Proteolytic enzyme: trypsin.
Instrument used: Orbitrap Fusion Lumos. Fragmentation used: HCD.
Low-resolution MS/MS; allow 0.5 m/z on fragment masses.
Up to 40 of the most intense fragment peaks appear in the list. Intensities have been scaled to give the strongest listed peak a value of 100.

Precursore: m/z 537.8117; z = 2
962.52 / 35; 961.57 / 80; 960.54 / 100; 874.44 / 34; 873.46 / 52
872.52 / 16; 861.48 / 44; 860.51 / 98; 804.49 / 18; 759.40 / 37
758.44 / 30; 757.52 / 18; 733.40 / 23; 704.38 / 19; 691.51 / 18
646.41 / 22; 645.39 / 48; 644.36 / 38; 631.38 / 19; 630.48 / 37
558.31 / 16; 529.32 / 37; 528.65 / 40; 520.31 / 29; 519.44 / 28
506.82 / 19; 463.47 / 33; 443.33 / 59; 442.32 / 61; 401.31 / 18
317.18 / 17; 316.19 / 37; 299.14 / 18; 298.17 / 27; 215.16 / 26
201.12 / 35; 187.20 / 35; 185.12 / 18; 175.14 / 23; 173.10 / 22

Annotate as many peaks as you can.
175.14  y1 +R
401.31  y3 +LL
529.32  y4 +Q
630.48  y5 +T
759.40  y6 +E
860.51  y7 +T
961.57  y8 +T
215.16  b2 +IT
316.19  b3 +T
298.17  b3-H2O
187.20  a2
872.52  a8
528.65  prec-H2O^2
631.38  y5 iso1
861.48  y7 iso1
962.52  y8 iso1

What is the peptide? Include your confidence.
  ITTETQLLR [99%]

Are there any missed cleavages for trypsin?
No, none.